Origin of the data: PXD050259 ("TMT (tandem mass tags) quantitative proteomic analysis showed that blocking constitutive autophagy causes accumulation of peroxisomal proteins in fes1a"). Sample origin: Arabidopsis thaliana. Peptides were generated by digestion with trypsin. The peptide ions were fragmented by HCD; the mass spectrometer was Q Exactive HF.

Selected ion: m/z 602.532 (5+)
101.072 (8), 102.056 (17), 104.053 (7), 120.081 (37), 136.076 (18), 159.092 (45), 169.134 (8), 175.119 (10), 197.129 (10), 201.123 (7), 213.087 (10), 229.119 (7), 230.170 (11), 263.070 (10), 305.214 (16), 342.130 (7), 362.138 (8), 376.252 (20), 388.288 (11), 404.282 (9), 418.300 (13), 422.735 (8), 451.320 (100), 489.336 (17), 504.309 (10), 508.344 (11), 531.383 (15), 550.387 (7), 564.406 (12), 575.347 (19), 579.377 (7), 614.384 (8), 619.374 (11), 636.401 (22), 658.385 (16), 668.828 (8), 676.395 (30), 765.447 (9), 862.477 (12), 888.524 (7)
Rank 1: [TMTpro]-AAGATWIQLDEPVLVM[Oxidation]DLEGQK[TMTpro]
Match probability: 90%
Alternative assignments: none close
Bond coverage: 9 of 21; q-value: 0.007
Labelled peaks:
| m/z | ion |
|---|---|
| 451.320 | y1 +K[TMTpro] |
| 579.377 | y2 +Q |
| 636.401 | y3 +G |
| 765.447 | y4 +E |
| 376.252 | b1 +[TMTpro]-A |
| 504.309 | b3 +AG |
| 575.347 | b4 +A |
| 676.395 | b5 +T |
| 862.477 | b6 +W |
| 619.374 | y3-17 |
| 658.385 | b5-18 |
| 169.134 | int. PV-28 |
| 197.129 | int. PV |
| 201.123 | int. LD-28 |
| 229.119 | int. LD |
| 263.070 | int. M[Oxidation]D |
| 342.130 | int. DEP |
| 362.138 | int. VM[Oxidation]D |
| 101.072 | imm. Q |
| 102.056 | imm. E |
| 104.053 | imm. M |
| 159.092 | imm. W |
| 305.214 | cleaved tag |